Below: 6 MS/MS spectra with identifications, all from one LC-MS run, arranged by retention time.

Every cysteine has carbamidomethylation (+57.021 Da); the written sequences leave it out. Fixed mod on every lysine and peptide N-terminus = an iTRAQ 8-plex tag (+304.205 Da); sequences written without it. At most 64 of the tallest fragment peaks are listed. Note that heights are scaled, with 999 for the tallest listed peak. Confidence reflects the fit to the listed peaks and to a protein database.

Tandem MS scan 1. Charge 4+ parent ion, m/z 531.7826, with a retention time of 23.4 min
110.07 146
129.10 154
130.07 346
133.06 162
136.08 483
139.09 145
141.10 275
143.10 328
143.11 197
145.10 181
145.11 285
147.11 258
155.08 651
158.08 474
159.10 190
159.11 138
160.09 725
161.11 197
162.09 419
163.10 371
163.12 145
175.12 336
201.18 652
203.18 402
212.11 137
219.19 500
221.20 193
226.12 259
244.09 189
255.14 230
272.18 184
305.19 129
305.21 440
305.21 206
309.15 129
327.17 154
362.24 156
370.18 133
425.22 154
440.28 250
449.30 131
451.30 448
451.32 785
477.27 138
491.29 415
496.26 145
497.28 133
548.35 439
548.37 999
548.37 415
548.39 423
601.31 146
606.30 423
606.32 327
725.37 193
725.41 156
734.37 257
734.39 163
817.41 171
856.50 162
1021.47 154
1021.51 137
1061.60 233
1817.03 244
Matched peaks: 451.32 y1, 548.37 y2, 817.41 y13²⁺, 491.29 b1, 606.32 b2, 734.37 b3, 1021.51 b6, 601.31 y9-NH3²⁺, 305.21 whole tag
Suggested sequence: WDQTADQTPGATPK - fairly high, 90%
Modified residues: only the fixed ones | Calculated mass: 2123.1109 Da | Share of listed intensity explained: 16%

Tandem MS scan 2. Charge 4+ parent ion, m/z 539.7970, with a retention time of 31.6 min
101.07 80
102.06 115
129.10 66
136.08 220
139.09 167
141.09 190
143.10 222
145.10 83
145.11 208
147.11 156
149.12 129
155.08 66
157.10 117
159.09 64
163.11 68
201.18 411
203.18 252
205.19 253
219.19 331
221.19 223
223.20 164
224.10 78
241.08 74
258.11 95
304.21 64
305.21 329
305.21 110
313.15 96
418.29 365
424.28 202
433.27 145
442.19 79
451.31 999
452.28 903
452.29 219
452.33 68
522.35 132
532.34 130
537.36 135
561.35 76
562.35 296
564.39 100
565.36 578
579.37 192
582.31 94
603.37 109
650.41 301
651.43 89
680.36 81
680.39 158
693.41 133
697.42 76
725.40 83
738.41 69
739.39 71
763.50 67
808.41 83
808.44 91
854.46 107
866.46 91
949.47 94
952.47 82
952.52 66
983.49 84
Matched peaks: 451.31 y1, 579.37 y2, 650.41 y3, 763.50 y4, 452.28 b1, 565.36 b2, 693.41 b3, 808.44 b4, 952.52 b6, 562.35 y2-NH3, 424.28 a1, 537.36 a2, 313.15 internal PSQ, 442.19 internal PSQE, 305.21 whole tag
Suggested sequence: FLQDSGPSQELAQK - high, 99%
Modified residues: only the fixed ones | Calculated mass: 2155.1735 Da | Share of listed intensity explained: 40%

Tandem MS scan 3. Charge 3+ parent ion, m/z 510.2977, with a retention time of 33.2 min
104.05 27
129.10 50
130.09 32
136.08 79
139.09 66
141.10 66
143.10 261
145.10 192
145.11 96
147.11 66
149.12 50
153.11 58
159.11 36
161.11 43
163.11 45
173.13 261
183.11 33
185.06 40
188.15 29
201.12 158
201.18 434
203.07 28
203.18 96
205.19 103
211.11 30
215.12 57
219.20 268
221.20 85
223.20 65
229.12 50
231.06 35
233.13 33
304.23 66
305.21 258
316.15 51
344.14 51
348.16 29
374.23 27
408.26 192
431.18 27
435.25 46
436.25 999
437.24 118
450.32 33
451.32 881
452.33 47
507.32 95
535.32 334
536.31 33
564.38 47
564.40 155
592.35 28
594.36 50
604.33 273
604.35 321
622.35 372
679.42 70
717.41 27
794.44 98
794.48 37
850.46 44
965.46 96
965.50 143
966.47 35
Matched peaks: 451.32 y1, 564.40 y2, 679.42 y3, 794.44 y4, 436.25 b1, 535.32 b2, 622.35 b3, 850.46 b5, 965.50 b6, 604.35 b3-H2O, 408.26 a1, 507.32 a2, 594.36 a3, 173.13 internal SI-CO, 183.11 internal SI-H2O, 201.12 internal SI, 229.12 internal ID, 344.14 internal IDD, 104.05 Imm-M, 305.21 whole tag
Suggested sequence: MVSIDDLK - high, 99%
Modified residues: only the fixed ones | Calculated mass: 1527.8792 Da | Share of listed intensity explained: 57%

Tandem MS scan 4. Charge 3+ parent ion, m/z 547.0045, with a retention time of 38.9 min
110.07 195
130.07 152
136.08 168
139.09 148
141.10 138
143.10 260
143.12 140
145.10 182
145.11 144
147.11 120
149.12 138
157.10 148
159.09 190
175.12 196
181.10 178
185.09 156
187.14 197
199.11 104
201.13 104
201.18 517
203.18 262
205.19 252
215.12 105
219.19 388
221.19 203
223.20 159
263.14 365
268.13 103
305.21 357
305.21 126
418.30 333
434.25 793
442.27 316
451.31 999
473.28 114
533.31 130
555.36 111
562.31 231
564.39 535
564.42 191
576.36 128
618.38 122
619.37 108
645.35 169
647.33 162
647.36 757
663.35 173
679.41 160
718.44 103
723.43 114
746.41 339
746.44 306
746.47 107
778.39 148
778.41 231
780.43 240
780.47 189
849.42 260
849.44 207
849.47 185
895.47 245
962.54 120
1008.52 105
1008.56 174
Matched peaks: 451.31 y1, 434.25 b1, 647.36 b3, 778.41 b4, 849.44 b5, 962.54 b6, 619.37 a3, 305.21 whole tag
Suggested sequence: EVNMALILK - high, 99%
Modified residues: only the fixed ones | Calculated mass: 1638.0000 Da | Share of listed intensity explained: 23%

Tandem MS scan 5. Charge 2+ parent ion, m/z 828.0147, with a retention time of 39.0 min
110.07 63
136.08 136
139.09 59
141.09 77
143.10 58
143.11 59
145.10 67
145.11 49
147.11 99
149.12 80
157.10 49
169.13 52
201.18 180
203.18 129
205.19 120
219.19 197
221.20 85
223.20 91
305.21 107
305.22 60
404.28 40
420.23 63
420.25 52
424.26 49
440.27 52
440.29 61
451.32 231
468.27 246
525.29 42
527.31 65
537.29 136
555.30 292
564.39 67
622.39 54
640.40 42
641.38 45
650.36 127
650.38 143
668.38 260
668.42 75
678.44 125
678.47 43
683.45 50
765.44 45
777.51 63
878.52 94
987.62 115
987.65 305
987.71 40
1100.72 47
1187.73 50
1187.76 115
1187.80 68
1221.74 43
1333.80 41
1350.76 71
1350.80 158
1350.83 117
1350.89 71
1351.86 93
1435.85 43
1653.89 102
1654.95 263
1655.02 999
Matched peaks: 451.32 y1, 564.39 y2, 678.44 y3, 777.51 y4, 987.65 y6, 1100.72 y7, 1187.76 y8, 468.27 b1, 555.30 b2, 668.38 b3, 765.44 b4, 878.52 b5, 537.29 b2-H2O, 650.38 b3-H2O, 527.31 a2, 640.40 a3, 1655.02 precursor, 136.08 Imm-Y
Suggested sequence: YSLPIVNLK - high, 99%
Modified residues: only the fixed ones | Calculated mass: 1654.0279 Da | Share of listed intensity explained: 48%

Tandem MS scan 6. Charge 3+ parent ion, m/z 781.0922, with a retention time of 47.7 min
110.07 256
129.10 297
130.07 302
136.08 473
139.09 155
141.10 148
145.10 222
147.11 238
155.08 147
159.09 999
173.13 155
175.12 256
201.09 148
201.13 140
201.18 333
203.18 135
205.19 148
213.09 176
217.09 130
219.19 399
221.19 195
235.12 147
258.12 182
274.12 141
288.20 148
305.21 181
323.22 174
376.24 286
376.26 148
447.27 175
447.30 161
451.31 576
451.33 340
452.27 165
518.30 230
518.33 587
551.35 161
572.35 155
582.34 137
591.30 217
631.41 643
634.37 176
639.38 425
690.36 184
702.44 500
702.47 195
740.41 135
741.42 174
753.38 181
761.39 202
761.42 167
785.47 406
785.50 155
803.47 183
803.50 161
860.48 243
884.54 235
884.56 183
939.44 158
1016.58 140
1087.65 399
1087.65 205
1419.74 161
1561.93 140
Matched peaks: 451.31 y1, 639.38 y3, 376.24 b1, 518.33 b3, 631.41 b4, 702.44 b5, 803.50 b6, 1016.58 b8, 1087.65 b9, 761.39 y11-NH3²⁺, 785.47 b6-H2O, 884.56 b7-H2O, 159.09 Imm-W
Suggested sequence: AAALATVNAWAEQTGMK - high, 99%
Modified residues: only the fixed ones | Calculated mass: 2340.2721 Da | Share of listed intensity explained: 36%

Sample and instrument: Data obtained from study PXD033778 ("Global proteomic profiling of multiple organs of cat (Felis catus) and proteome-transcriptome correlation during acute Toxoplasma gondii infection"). Species: Felis catus. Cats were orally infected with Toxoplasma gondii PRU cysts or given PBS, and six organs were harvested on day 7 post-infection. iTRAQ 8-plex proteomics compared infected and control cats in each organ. Sample conditions: time: 7 days post-infection. The protease here was trypsin. MS instrument: TripleTOF 5600.